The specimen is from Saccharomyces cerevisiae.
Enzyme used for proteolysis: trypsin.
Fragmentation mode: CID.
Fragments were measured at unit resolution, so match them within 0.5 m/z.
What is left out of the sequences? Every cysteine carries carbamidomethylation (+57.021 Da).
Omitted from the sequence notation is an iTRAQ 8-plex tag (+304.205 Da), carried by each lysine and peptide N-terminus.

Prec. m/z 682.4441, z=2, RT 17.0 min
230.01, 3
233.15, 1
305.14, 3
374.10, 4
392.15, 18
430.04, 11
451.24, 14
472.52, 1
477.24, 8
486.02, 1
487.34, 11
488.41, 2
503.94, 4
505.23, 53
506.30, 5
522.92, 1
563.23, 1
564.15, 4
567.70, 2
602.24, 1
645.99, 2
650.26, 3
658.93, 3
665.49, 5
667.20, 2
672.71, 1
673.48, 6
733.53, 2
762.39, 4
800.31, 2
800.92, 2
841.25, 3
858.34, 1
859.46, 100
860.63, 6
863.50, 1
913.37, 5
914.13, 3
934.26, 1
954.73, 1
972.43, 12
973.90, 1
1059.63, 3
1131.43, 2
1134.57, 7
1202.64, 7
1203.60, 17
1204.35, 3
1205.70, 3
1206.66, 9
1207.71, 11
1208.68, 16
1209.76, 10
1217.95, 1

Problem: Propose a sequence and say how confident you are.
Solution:
1) SLPPTLK: 99%

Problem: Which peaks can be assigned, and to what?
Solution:
- 392.15: b1
- 430.04: y5++
- 451.24: y1
- 477.24: a2
- 505.23: b2
- 506.30: b2 M+1
- 665.49: y3
- 673.48: precursor-H2O++
- 762.39: y4
- 859.46: y5
- 860.63: y5 M+1
- 913.37: b6
- 972.43: y6